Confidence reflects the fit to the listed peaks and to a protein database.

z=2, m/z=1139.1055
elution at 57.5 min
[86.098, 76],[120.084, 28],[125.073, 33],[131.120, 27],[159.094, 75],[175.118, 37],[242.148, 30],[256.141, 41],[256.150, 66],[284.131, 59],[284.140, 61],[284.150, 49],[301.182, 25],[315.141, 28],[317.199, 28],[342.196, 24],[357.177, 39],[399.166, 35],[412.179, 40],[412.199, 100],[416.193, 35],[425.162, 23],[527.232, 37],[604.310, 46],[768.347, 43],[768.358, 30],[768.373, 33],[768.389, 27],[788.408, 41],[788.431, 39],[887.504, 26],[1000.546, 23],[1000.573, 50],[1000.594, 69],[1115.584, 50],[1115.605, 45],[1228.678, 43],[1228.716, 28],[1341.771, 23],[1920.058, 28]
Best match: LQDPWQPALLDLVALSAEAAR - 99%
Modifications: none; Formula: C103H165N27O31; Error: -8.8 ppm; Share of listed intensity explained: 44%; Cleavages seen: 12 of 20; Order not fixed by the main ion series: L1-Q2, P4-Q6, P7-A8, A14-L15, S16-E18
Fragment ions: 86.10 = Imm-L/I, 159.09 = Imm-W, 175.12 = y(1), 242.15 = b(2), 317.20 = y(3), 357.18 = b(3), 399.17 = int. DPW, 412.20 = int. PWQ, 604.31 = y(6), 768.37 = b(6), 788.43 = y(8), 887.50 = y(9), 1000.57 = y(10), 1115.61 = y(11), 1228.68 = y(12), 1341.77 = y(13)

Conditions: organism=Streptomyces globisporus. Experimental condition: material: mycelium; setting: rhizosphere isolate of wild medicinal plants; medium: ISP-4 broth; time: 3 days growth; extract: intracellular proteins, tryptic digest. The proteins had been digested by trypsin. Instrument used: TripleTOF 5600.